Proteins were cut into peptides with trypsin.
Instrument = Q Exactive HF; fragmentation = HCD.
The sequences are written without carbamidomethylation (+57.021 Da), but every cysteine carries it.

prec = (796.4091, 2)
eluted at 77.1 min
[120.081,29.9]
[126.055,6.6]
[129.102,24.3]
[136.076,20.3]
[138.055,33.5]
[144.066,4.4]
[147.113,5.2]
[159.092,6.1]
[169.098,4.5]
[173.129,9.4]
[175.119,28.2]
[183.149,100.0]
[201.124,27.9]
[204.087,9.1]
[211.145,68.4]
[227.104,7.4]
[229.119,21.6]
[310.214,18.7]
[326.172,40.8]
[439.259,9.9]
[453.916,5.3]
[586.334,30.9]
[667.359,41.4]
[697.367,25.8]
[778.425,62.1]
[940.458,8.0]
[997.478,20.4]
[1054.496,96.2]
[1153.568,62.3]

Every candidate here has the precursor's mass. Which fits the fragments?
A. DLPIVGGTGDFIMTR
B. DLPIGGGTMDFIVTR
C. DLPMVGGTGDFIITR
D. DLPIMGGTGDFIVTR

A

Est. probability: 99%
Peak annotations: 175.119 y1, 667.359 y5, 940.458 y8, 997.478 y9, 1054.496 y10, 1153.568 y11, 229.119 b2, 326.172 b3, 439.259 b4, 201.124 a2, 183.149 int(LP-28), 211.145 int(LP), 310.214 int(PIV), 120.081 imm. F